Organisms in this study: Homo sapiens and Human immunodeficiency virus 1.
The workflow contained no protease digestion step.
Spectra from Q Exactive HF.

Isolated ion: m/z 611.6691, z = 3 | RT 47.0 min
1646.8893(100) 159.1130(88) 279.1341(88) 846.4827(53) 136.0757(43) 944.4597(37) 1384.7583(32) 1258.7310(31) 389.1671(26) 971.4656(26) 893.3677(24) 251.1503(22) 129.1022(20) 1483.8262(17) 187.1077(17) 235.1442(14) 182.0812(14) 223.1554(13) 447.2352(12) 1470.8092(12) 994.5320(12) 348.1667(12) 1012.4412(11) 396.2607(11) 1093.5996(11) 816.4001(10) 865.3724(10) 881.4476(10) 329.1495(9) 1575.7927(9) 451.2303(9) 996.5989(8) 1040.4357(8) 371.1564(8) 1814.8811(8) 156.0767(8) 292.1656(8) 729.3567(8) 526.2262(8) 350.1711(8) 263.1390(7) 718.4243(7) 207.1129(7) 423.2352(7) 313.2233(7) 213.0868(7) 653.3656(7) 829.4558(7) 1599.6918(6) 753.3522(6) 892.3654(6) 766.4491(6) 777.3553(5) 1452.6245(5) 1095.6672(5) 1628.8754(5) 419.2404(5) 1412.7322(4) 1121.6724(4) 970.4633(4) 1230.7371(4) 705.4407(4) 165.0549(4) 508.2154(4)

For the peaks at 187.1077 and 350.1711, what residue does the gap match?
The observed gap, 163.0634, agrees with the residue mass of tyrosine (Y), 163.0633.

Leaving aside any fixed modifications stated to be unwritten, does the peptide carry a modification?
No modifications to list.

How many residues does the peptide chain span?
16 residues in total.

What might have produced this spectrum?
SVYVYKVLKQVHPDTG
Chance of being right: 0.99

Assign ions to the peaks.
ion	m/z
y14	1646.8893
a2	159.1130
Imm-Y	136.0757
y12	1384.7583
y4	389.1671
y13	1483.8262
b2	187.1077
y9	994.5320
y10	1093.5996
y8	881.4476
y4-18	371.1564
y5	526.2262
b3	350.1711
y7	753.3522
y14-18	1628.8754
y5-18	508.2154

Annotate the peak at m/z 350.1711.
m/z 350.1711 is due to b3, that is, the first 3 residues (SVY), charge 1+.

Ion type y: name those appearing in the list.
y4, y5, y7, y8, y9, y10, y12, y13 and y14.

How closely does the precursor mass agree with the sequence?
By calculation the m/z is 611.6684, which means an error of +1.2 ppm.